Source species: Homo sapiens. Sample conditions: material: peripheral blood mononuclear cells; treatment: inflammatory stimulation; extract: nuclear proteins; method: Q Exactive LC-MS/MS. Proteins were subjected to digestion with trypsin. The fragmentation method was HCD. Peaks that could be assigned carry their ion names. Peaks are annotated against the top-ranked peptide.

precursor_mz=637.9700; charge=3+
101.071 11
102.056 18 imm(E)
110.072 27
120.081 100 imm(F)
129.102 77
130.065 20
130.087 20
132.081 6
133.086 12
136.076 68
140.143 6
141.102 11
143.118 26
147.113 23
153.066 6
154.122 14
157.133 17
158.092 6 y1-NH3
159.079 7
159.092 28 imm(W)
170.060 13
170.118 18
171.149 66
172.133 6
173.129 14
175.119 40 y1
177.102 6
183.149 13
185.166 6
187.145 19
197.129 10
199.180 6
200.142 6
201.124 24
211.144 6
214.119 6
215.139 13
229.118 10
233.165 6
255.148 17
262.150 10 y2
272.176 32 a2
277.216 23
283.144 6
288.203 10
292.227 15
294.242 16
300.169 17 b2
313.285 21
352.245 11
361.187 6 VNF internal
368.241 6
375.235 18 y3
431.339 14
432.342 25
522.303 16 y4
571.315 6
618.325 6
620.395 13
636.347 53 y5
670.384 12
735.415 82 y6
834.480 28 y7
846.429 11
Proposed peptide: WLSDEC[Carbamidomethyl]TN[Deamidated]AVVNFLSR (confidence 0.95)
Modifications: carbamidomethylation on C6 and deamidation on N8 | Calculated monoisotopic mass: 1910.8833 Da | Explained intensity: 36% | Cleavages seen: 8 of 15 | Protein: Enoyl-CoA delta isomerase 2 (ECI2, O75521) | Taxon: Homo sapiens | Measured neutral mass: 1910.888 Da | Stretches of unproven order: W1-L2, S3-A9